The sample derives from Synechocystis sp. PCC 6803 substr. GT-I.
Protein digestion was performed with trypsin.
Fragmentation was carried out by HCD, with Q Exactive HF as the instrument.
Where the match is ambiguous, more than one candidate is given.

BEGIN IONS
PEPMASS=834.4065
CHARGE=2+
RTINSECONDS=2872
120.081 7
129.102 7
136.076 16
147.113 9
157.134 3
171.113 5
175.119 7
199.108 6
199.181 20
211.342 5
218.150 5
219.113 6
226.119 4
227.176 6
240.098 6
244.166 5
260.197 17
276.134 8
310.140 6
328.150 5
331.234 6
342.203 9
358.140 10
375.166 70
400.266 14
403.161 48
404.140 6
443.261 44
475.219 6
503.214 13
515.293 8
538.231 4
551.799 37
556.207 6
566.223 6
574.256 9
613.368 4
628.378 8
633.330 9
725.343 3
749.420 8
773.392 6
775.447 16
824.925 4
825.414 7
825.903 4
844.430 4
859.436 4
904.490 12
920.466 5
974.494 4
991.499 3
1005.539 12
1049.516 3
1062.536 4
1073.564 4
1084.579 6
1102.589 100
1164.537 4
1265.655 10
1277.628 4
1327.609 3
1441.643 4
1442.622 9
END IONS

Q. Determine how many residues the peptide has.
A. A total of 14 residues.

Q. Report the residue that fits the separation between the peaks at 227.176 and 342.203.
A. The match is aspartate (D): gap 115.027, residue mass 115.027.

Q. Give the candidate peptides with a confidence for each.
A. LIDYDQFC[+57.0215]GIPQAK 99%

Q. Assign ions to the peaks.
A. immonium F (120.081), y1-H2O (129.102), immonium Y (136.076), y1 (147.113), a2 (199.181), y2 (218.150), b2 (227.176), b3 (342.203), y4 (443.261), y6 (613.368), y7 (773.392), parent-NH3^2 (825.903), y8 (920.466), y12 (1441.643)

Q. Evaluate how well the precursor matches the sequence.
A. The m/z calculates to 834.4085, so the error is -2.4 ppm.